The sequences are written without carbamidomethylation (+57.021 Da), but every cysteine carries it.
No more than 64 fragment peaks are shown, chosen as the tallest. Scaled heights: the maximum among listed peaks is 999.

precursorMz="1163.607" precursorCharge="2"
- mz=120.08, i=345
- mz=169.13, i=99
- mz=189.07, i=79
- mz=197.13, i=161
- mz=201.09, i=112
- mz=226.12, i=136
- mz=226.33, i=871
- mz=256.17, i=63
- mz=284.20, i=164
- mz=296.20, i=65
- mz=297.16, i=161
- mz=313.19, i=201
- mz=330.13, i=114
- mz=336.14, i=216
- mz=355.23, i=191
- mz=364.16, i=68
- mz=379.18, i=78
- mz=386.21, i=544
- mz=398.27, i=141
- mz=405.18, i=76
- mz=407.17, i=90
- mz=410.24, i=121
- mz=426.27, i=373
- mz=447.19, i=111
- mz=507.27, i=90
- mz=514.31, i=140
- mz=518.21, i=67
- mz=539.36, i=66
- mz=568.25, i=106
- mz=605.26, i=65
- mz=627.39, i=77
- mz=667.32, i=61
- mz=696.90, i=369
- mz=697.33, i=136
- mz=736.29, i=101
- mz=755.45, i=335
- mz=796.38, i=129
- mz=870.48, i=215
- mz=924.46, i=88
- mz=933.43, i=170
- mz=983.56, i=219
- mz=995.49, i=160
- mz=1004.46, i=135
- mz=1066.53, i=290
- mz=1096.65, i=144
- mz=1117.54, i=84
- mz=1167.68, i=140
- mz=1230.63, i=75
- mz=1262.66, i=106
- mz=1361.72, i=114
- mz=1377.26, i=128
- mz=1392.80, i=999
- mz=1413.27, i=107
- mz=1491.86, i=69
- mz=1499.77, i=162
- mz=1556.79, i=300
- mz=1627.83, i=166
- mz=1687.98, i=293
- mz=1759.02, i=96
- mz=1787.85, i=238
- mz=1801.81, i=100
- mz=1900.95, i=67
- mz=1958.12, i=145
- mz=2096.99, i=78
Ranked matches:
1. GLIAAICAGPTALLAHEVGFGCK, 0.99
Modifications: only the fixed ones
Formula: C103H168N28O29S2
Calculated monoisotopic mass: 2325.1973 Da
Intensity explained: 28%
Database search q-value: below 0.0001
Taxon: Rattus norvegicus
Residues whose order the peaks leave open: G1-I3, P10-A12, H16-E17, G19-F20, G21-K23
Peak identities:
- mz=120.08, i=345, id=imm(F)
- mz=169.13, i=99, id=unassigned
- mz=189.07, i=79, id=unassigned
- mz=197.13, i=161, id=unassigned
- mz=201.09, i=112, id=unassigned
- mz=226.12, i=136, id=internal-AGP
- mz=226.33, i=871, id=unassigned
- mz=256.17, i=63, id=internal-IAA
- mz=284.20, i=164, id=b3
- mz=296.20, i=65, id=unassigned
- mz=297.16, i=161, id=unassigned
- mz=313.19, i=201, id=unassigned
- mz=330.13, i=114, id=unassigned
- mz=336.14, i=216, id=unassigned
- mz=355.23, i=191, id=b4
- mz=364.16, i=68, id=y3
- mz=379.18, i=78, id=unassigned
- mz=386.21, i=544, id=unassigned
- mz=398.27, i=141, id=a5
- mz=405.18, i=76, id=unassigned
- mz=407.17, i=90, id=unassigned
- mz=410.24, i=121, id=unassigned
- mz=426.27, i=373, id=b5
- mz=447.19, i=111, id=unassigned
- mz=507.27, i=90, id=unassigned
- mz=514.31, i=140, id=unassigned
- mz=518.21, i=67, id=unassigned
- mz=539.36, i=66, id=b6
- mz=568.25, i=106, id=y5
- mz=605.26, i=65, id=unassigned
- mz=627.39, i=77, id=unassigned
- mz=667.32, i=61, id=y6
- mz=696.90, i=369, id=unassigned
- mz=697.33, i=136, id=unassigned
- mz=736.29, i=101, id=unassigned
- mz=755.45, i=335, id=unassigned
- mz=796.38, i=129, id=unassigned
- mz=870.48, i=215, id=unassigned
- mz=924.46, i=88, id=unassigned
- mz=933.43, i=170, id=y8
- mz=983.56, i=219, id=unassigned
- mz=995.49, i=160, id=unassigned
- mz=1004.46, i=135, id=y9
- mz=1066.53, i=290, id=unassigned
- mz=1096.65, i=144, id=unassigned
- mz=1117.54, i=84, id=y10
- mz=1167.68, i=140, id=unassigned
- mz=1230.63, i=75, id=y11
- mz=1262.66, i=106, id=unassigned
- mz=1361.72, i=114, id=unassigned
- mz=1377.26, i=128, id=unassigned
- mz=1392.80, i=999, id=unassigned
- mz=1413.27, i=107, id=unassigned
- mz=1491.86, i=69, id=unassigned
- mz=1499.77, i=162, id=y14
- mz=1556.79, i=300, id=y15
- mz=1627.83, i=166, id=y16
- mz=1687.98, i=293, id=unassigned
- mz=1759.02, i=96, id=unassigned
- mz=1787.85, i=238, id=y17
- mz=1801.81, i=100, id=unassigned
- mz=1900.95, i=67, id=y18
- mz=1958.12, i=145, id=unassigned
- mz=2096.99, i=78, id=unassigned
Likely co-fragmented peptide: MGFAEEAPYDAIHVGAAAPVVPQALIDQLKPGGR (3+, m/z 1163.61): b2 189.07, b3 336.14, y4 386.21, b4 407.17, y5 514.31, y6 627.39, b7 736.29, y7 755.45, y8 870.48, y9 983.56, y10 1096.65, y11 1167.68, y13 1392.80, y14 1491.86, y16 1687.98, y17 1759.02, b18 1801.81, y20 1958.12

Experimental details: The specimen is from Rattus norvegicus. Experimental condition: strain: Brown Norway; material: visual cortex; treatment: orchiectomy. Cleavage enzyme: trypsin. Instrument for these spectra: Orbitrap Exploris 480.